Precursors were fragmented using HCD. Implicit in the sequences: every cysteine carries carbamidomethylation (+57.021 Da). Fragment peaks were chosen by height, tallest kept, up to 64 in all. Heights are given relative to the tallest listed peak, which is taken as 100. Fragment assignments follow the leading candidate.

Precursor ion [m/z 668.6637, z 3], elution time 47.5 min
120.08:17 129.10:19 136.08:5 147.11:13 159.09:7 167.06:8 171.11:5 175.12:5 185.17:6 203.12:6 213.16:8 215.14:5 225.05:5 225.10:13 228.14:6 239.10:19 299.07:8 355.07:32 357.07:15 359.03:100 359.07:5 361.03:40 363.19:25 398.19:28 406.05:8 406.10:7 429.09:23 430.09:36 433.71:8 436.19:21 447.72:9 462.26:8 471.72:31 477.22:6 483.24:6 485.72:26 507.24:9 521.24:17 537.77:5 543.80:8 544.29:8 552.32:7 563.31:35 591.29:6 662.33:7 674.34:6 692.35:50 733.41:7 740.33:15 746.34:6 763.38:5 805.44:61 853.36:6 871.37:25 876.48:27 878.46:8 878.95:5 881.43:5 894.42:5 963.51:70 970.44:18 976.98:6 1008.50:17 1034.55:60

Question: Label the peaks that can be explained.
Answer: y(1) = 147.11 | y(3) = 363.19 | y(4) = 462.26 | y(5) = 563.31 | y(6) = 692.35 | y(7) = 805.44 | y(8) = 876.48 | y(9) = 963.51 | y(10) = 1034.55 | b(2) = 225.10 | b(6) = 740.33 | b(7) = 871.37 | b(7)^2 = 436.19 | b(8) = 970.44 | b(8)^2 = 485.72 | b(9)^2 = 521.24 | y(1)-H2O = 129.10 | y(6)-H2O = 674.34 | b(7)-H2O = 853.36 | internal VA = 171.11

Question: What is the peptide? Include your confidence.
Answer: SHKEEEMVASALETVSEK
Assignment confidence: very high

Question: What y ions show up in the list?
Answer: y1, y3, y4, y5, y6, y7, y8, y9 and y10.